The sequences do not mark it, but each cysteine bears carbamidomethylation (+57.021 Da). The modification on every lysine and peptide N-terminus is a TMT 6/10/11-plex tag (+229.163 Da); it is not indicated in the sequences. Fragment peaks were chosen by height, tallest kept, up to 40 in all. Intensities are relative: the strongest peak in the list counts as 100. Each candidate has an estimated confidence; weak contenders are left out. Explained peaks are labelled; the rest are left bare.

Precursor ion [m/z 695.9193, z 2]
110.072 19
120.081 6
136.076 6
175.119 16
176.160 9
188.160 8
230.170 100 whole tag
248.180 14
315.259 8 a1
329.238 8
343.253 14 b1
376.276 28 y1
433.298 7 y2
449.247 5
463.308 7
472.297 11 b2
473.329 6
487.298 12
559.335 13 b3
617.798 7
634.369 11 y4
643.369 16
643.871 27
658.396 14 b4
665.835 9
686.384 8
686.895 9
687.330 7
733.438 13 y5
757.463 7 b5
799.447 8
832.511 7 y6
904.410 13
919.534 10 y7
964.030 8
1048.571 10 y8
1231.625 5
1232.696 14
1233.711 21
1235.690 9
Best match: LESVVNSGK
How sure: 0.99
Chemical formula: C55[13C]8H109N13[15N]2O19 | Monoisotopic mass: 1389.8233 Da | Precursor mass error: +0.5 ppm | Bonds covered: 7 of 8 | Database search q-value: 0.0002 | Protein: Nuclear receptor coactivator 6 (NCOA6, A0A8V0ZRM6) | Position in protein: 1288-1296 | Taxon: Gallus gallus | Precursor neutral mass: 1389.824 Da | Residues the ladder does not order: N6-S7

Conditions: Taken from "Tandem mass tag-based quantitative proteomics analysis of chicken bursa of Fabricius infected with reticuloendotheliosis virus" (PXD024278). organism=Gallus gallus. The sample: strain: specific-pathogen-free chicken; material: bursa of Fabricius; fraction: 5. Protein digestion was performed with trypsin. Spectra were acquired by HCD fragmentation; the instrument was Q Exactive Plus.